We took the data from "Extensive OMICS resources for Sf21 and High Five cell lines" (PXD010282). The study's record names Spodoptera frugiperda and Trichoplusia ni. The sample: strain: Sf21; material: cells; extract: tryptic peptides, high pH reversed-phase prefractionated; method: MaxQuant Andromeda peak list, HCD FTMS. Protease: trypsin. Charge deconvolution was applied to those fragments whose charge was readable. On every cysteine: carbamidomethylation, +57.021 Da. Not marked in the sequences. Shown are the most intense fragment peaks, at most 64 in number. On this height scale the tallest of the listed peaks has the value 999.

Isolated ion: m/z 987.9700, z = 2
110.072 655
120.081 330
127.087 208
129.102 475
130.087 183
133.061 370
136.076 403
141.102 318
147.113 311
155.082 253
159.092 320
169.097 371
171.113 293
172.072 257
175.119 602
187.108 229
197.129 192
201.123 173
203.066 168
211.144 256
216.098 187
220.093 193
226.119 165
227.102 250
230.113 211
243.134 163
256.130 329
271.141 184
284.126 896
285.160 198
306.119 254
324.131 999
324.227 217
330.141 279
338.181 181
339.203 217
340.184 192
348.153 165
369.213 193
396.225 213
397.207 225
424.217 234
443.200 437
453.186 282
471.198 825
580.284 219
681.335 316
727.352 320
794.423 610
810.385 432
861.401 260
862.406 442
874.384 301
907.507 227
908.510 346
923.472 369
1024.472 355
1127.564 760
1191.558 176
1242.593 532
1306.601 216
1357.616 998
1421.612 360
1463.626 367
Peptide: IGVNGIDN[+0.9840]GFIM[+15.9949]FNQYR
Estimated probability: 98%
Molecular formula: C88H131N23O27S; Intensity explained: 31%; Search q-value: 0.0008; Residues the ladder does not order: I1-G2, V3-I6, G9-I11, N14-Q15
Peaks accounted for:
110.072 655 ?
120.081 330 F immonium
127.087 208 ?
129.102 475 ?
130.087 183 ?
133.061 370 ?
136.076 403 Y immonium
141.102 318 ?
147.113 311 ?
155.082 253 ?
159.092 320 ?
169.097 371 ?
171.113 293 b2
172.072 257 ?
175.119 602 y1
187.108 229 ?
197.129 192 ?
201.123 173 ?
203.066 168 ?
211.144 256 ?
216.098 187 ?
220.093 193 ?
226.119 165 ?
227.102 250 ?
230.113 211 ?
243.134 163 ?
256.130 329 ?
271.141 184 ?
284.126 896 ?
285.160 198 ?
306.119 254 ?
324.131 999 ?
324.227 217 ?
330.141 279 ?
338.181 181 y2
339.203 217 ?
340.184 192 ?
348.153 165 ?
369.213 193 ?
396.225 213 ?
397.207 225 ?
424.217 234 b5-NH3
443.200 437 ?
453.186 282 ?
471.198 825 ?
580.284 219 y4
681.335 316 ?
727.352 320 y5
794.423 610 ?
810.385 432 y6-CH4SO
861.401 260 ?
862.406 442 ?
874.384 301 y6
907.507 227 ?
908.510 346 ?
923.472 369 y7-CH4SO
1024.472 355 ?
1127.564 760 y9-CH4SO
1191.558 176 y9
1242.593 532 y10-CH4SO
1306.601 216 y10
1357.616 998 y11-CH4SO
1421.612 360 y11
1463.626 367 ?